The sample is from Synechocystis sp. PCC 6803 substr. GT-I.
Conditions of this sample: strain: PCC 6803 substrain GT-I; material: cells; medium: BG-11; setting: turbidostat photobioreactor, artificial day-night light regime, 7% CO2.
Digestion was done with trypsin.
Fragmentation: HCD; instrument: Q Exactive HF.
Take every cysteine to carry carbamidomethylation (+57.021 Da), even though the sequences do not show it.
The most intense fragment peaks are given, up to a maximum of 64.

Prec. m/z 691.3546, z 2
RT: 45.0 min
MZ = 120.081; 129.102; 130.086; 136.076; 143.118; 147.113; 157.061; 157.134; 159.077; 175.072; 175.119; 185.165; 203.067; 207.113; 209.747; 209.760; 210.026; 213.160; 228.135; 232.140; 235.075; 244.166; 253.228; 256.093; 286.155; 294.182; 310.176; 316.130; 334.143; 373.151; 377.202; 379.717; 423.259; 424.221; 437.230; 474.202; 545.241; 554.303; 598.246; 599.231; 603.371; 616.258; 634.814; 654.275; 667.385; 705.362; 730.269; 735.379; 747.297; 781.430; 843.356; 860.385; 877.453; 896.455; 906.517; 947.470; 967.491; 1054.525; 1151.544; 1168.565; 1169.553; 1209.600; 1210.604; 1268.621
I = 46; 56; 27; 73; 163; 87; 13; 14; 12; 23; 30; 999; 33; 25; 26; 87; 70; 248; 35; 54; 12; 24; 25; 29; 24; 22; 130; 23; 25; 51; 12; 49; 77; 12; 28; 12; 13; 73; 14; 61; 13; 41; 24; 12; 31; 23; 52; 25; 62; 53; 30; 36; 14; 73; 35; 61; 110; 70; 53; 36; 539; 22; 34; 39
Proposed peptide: LVN(deam)SADNLMIYK
Estimated confidence: 99%
Runners-up: none found
Molecular formula: C61H100N14O20S
Calculated mass: 1380.6959 Da
Precursor error: -0.9 ppm
Explained intensity: 67%
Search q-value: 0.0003
Protein: Glutamine synthetase (glnA, P77961)
Protein positions: 231-242
Species: Synechocystis sp.
Precursor neutral mass: 1380.695 Da
Stretches of unproven order: none
Ion assignments: 129.102 = y1-18 | 130.086 = y1-17 | 136.076 = immonium Y | 147.113 = y1 | 159.077 = internal-SA | 175.072 = internal-N(deam)S-28 | 185.165 = a2 | 203.067 = internal-N(deam)S | 213.160 = b2 | 228.135 = internal-NL | 310.176 = y2 | 423.259 = y3 | 474.202 = internal-DNLM | 554.303 = y4 | 634.814 = y11(2+) | 667.385 = y5 | 781.430 = y6 | 896.455 = y7 | 967.491 = y8 | 1054.525 = y9 | 1151.544 = y10-18 | 1169.553 = y10 | 1268.621 = y11